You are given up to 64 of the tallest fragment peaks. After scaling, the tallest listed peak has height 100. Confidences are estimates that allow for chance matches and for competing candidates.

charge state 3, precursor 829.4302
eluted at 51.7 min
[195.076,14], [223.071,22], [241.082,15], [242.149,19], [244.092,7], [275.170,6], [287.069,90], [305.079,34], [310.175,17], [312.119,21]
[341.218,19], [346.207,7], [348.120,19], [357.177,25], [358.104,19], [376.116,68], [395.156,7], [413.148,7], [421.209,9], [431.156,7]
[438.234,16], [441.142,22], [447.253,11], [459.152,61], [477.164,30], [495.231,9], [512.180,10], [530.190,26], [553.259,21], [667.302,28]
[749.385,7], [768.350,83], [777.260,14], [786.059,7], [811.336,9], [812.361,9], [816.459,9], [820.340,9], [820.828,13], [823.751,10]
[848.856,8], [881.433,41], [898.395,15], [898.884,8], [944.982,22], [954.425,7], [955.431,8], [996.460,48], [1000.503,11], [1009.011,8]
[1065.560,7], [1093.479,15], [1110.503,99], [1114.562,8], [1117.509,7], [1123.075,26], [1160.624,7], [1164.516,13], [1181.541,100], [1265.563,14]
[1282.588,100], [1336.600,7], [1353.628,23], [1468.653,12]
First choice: LQDLQGEKDALDSEKQQITAQK (prob. 0.90)
Modified residues: none
Molecular formula: C104H176N30O40
Monoisotopic mass: 2485.2660 Da
Precursor error: +1.1 ppm
Explained intensity: 12%
Cleavages seen: 9 of 21
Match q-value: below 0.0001
From protein: Protein diaphanous homolog 1 (Diaph1, O08808)
Residues: 504-525
Protein's organism: Mus musculus
Precursor neutral mass: 2485.269 Da
Residues whose order the peaks leave open: L1-Q2, G6-D12, S13-K15, Q16-I18, Q21-K22
Annotation: y20++ = 1123.08; b3+ = 357.18; y17++ = 944.98; b2+ = 242.15; y4+ = 447.25; y18-NH3++ = 1000.50; precursor-NH3+++ = 823.75; y7+ = 816.46; y20-NH3++ = 1114.56; y18++ = 1009.01; y3+ = 346.21; y19++ = 1065.56; y10+ = 1160.62; y2+ = 275.17

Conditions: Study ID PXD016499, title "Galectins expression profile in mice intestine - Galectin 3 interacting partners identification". This sample is of Mus musculus origin. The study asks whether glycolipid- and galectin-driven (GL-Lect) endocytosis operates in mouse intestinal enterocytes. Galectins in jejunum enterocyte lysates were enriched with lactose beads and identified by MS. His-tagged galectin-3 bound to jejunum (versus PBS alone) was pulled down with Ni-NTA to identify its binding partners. Experimental condition: strain: C57BL/6; material: jejunum enterocytes. The proteins underwent trypsin digestion. The method of fragmentation was HCD.